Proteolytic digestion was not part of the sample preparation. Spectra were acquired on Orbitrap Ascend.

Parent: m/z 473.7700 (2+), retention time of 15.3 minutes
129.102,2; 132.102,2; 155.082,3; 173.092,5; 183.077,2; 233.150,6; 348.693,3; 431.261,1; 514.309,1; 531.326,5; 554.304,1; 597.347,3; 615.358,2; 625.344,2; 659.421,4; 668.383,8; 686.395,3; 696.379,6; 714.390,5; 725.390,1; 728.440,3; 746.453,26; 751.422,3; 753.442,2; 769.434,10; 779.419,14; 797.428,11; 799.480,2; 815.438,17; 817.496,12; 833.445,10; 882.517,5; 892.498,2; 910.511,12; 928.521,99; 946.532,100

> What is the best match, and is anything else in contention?
1. EASKRAATL | 99%

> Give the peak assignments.
132.102 y1, 173.092 a2, 183.077 b2-H2O, 233.150 y2, 348.693 b7-H2O^2, 531.326 y5, 554.304 b5-H2O, 625.344 b6-H2O, 659.421 y6, 686.395 a7, 696.379 b7-H2O, 714.390 b7, 728.440 y7-H2O, 746.453 y7, 797.428 b8-H2O, 799.480 y8-H2O, 815.438 b8, 817.496 y8, 946.532 p

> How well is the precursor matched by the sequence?
Calculation gives m/z 473.7694, hence an error of +1.2 ppm.

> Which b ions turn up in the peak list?
b7 and b8.

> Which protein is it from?
Structural maintenance of chromosomes protein 1A (SMC1A, Q14683), residues 381 to 389.

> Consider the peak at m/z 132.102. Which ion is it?
Peak at m/z 132.102, assigned y1: the last residue (L), charge 1+.